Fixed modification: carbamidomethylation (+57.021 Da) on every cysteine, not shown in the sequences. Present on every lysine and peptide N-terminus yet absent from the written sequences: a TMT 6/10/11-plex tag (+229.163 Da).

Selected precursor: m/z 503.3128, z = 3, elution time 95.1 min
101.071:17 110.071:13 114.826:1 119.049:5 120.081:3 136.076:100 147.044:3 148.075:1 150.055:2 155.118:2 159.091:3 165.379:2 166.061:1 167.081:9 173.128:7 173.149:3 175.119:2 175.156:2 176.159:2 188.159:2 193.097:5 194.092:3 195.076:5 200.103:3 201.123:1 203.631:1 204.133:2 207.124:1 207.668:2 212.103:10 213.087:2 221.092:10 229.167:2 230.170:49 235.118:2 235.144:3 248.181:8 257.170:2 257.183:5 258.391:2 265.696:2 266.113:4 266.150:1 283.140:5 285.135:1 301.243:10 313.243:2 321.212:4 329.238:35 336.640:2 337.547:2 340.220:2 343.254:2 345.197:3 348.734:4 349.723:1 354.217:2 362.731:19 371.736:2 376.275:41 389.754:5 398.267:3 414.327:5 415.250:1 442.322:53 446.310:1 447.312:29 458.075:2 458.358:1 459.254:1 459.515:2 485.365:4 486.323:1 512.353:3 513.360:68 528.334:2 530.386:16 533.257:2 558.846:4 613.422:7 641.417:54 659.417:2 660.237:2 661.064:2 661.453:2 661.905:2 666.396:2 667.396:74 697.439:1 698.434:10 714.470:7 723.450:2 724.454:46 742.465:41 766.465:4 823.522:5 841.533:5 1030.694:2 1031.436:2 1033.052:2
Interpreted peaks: 376.275 = y1 +K, 447.312 = y2 +A, 667.396 = y4 +YG, 766.465 = y5 +V, 329.238 = b1 +V, 442.322 = b2 +I, 513.360 = b3 +A, 641.417 = b4 +Q, 742.465 = b5 +T, 841.533 = b6 +V, 486.323 = y3-H2O, 724.454 = b5-H2O, 823.522 = b6-H2O, 301.243 = a1, 414.327 = a2, 485.365 = a3, 613.422 = a4, 714.470 = a5, 173.128 = int(TV-CO), 193.097 = int(YG-CO), 200.103 = int(AQ), 201.123 = int(TV), 221.092 = int(YG), 101.071 = immonium Q, 136.076 = immonium Y, 230.170 = whole tag
Assignment: VIAQTVYGAK - 99%
Modified residues: only the fixed ones; Calculated mass: 1506.9176 Da; Mass error: -0.7 ppm; Intensity explained: 74%; Bonds covered: 8 of 9; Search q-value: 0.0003; Taxon: Mus musculus; Measured neutral mass: 1506.917 Da; Order not fixed by the main ion series: Y7-G8

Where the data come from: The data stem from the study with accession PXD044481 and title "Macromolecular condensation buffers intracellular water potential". Biological source: Mus musculus. The sample: material: primary lung fibroblasts; tmt channels: control, hypoosmotic, hyperosmotic, low temperature, high temperature (duplicates) mixed in one run. The protein sample was treated with trypsin for digestion. Recorded with HCD fragmentation (instrument: Q Exactive).